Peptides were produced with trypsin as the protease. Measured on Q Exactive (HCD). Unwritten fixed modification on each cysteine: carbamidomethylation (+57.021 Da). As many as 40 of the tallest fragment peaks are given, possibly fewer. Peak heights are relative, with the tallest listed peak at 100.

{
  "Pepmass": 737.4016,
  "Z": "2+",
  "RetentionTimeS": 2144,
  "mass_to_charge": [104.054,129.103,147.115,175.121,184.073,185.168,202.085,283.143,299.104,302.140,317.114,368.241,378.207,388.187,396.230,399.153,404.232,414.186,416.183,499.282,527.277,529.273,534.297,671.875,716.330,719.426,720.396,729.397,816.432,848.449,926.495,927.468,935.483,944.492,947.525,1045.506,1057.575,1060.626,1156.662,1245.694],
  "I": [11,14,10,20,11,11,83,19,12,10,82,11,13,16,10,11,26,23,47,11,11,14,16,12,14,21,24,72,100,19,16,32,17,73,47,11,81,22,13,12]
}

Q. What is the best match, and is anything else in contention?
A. MPNAIVQSVGVSSGK
Estimated probability: 99%

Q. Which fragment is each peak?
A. 147.115 -> y1, 378.207 -> y4, 534.297 -> y6, 720.396 -> y8, 848.449 -> y9, 947.525 -> y10, 1060.626 -> y11, 1245.694 -> y13, 671.875 -> y14 2+, 414.186 -> b4, 527.277 -> b5, 129.103 -> y1-H2O, 104.054 -> immonium M